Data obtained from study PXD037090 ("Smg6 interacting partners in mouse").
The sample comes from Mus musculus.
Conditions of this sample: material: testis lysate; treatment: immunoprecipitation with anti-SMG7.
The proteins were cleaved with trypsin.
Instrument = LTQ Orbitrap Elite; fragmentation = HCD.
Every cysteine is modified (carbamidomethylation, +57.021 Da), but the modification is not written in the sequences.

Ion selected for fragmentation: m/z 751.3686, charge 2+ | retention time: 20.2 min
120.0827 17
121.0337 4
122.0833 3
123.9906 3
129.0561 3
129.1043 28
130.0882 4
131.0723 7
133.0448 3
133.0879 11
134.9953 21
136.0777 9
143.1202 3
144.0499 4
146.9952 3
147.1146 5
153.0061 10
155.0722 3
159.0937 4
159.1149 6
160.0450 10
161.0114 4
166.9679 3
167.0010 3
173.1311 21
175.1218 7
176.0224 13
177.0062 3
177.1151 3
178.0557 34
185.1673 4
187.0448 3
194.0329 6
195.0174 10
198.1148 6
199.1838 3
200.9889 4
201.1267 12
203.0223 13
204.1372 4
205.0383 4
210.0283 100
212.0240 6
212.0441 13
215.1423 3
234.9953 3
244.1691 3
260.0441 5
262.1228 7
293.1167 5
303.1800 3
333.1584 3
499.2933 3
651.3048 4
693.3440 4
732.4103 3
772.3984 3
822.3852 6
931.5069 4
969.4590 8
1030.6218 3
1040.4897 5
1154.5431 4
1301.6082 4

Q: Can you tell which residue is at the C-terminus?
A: That is lysine (K).

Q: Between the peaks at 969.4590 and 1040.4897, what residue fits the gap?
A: The two peaks differ by 71.0307; this matches alanine (A), residue mass 71.0371.

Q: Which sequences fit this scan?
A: SIFNAFENSCKGK
How sure: 90%

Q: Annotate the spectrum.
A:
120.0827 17 immonium F
121.0337 4 unassigned
122.0833 3 unassigned
123.9906 3 unassigned
129.0561 3 unassigned
129.1043 28 y1-H2O+
130.0882 4 y1-NH3+
131.0723 7 unassigned
133.0448 3 immonium C(cam)
133.0879 11 unassigned
134.9953 21 unassigned
136.0777 9 unassigned
143.1202 3 unassigned
144.0499 4 unassigned
146.9952 3 unassigned
147.1146 5 y1+
153.0061 10 unassigned
155.0722 3 unassigned
159.0937 4 unassigned
159.1149 6 unassigned
160.0450 10 unassigned
161.0114 4 unassigned
166.9679 3 unassigned
167.0010 3 unassigned
173.1311 21 a2+
175.1218 7 unassigned
176.0224 13 unassigned
177.0062 3 unassigned
177.1151 3 unassigned
178.0557 34 unassigned
185.1673 4 unassigned
187.0448 3 unassigned
194.0329 6 unassigned
195.0174 10 unassigned
198.1148 6 unassigned
199.1838 3 unassigned
200.9889 4 unassigned
201.1267 12 b2+
203.0223 13 unassigned
204.1372 4 y2+
205.0383 4 unassigned
210.0283 100 unassigned
212.0240 6 unassigned
212.0441 13 unassigned
215.1423 3 unassigned
234.9953 3 unassigned
244.1691 3 unassigned
260.0441 5 unassigned
262.1228 7 unassigned
293.1167 5 unassigned
303.1800 3 unassigned
333.1584 3 unassigned
499.2933 3 unassigned
651.3048 4 y11++
693.3440 4 y6+
732.4103 3 unassigned
772.3984 3 unassigned
822.3852 6 y7+
931.5069 4 unassigned
969.4590 8 y8+
1030.6218 3 unassigned
1040.4897 5 y9+
1154.5431 4 y10+
1301.6082 4 y11+